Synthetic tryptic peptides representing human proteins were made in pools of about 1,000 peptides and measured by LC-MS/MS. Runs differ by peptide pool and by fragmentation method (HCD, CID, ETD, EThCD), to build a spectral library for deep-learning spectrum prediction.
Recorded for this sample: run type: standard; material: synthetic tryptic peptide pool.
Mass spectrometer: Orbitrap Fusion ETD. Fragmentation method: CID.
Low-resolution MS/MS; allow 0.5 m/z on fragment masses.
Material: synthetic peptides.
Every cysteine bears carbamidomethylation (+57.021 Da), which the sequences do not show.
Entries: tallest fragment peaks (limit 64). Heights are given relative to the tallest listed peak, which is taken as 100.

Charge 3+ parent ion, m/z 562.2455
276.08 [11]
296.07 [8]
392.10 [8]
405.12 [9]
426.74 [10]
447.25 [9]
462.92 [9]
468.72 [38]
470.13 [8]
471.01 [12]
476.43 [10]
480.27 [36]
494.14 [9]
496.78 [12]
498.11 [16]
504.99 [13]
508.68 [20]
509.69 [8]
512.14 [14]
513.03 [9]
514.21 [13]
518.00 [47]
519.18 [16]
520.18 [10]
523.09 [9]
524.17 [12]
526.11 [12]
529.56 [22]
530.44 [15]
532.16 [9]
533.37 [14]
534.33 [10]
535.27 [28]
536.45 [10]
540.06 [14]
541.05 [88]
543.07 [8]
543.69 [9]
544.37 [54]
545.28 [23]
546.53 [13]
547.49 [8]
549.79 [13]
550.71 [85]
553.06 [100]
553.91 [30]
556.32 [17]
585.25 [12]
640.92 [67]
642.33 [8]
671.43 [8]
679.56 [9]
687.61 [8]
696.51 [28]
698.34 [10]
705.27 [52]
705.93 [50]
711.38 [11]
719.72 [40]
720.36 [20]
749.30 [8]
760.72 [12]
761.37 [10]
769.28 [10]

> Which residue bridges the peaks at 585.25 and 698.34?
Gap of 113.09 observed, consistent with residue mass 113.08 for leucine or isoleucine (L/I).

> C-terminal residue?
That is aspartate (D).

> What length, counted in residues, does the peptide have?
Number of residues: 14.

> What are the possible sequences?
{"M[+15.9949]QESQETHISNHLD": "99%"}

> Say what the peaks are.
b2 (276.08), b3 (405.12), y8^2 (468.72), b12^3 or y4-H2O (480.27), y4 (498.11), b13^3 (518.00), y9^2 (533.37), b9^2 (550.71), y5 (585.25), y11^2 (640.92), y6 (698.34), y12^2 (705.27), b12^2 (719.72), b6 (749.30)